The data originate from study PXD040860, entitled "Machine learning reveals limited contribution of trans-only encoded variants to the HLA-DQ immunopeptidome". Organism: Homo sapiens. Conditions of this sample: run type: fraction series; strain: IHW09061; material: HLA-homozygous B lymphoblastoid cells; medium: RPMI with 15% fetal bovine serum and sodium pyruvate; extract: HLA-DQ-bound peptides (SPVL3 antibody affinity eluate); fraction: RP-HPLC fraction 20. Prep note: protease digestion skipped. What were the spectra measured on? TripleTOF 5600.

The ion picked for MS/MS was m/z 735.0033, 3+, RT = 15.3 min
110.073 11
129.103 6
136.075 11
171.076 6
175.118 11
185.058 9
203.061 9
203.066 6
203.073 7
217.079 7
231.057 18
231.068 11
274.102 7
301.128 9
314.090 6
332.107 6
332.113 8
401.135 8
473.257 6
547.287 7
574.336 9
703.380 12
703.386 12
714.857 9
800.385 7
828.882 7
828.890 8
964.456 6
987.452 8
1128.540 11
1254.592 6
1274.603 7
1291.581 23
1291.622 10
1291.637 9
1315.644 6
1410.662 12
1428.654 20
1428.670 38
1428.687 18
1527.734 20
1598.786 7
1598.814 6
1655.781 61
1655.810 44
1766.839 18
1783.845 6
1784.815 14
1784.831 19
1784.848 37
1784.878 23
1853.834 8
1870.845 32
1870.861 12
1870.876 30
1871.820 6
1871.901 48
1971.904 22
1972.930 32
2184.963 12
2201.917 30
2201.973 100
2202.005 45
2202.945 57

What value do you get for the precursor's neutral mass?
Multiplying (m/z − 1.00728) by 3 gives a neutral mass of 2201.988 Da.

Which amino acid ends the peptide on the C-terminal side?
It is arginine (R).

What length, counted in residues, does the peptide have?
Number of residues: 19.

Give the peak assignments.
110.073: imm H; 136.075: imm Y; 175.118: y1; 203.066: a2; 231.057: b2; 274.102: internal-SEG; 314.090: b3-H2O; 332.107: b3; 401.135: b4-H2O; 574.336: y5; 703.386: y6; 714.857: y11++; 800.385: y7-H2O; 964.456: y8-NH3; 1128.540: y9; 1274.603: y10-NH3; 1291.622: y10; 1410.662: y11-H2O; 1428.670: y11; 1527.734: y12; 1598.786: y13; 1655.781: y14; 1766.839: y15-H2O; 1784.831: y15; 1853.834: y16-H2O; 1871.901: y16; 1972.930: y17; 2202.945: precursor

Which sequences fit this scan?
* DDTSEGAVHYFYDESGVRR [near certain]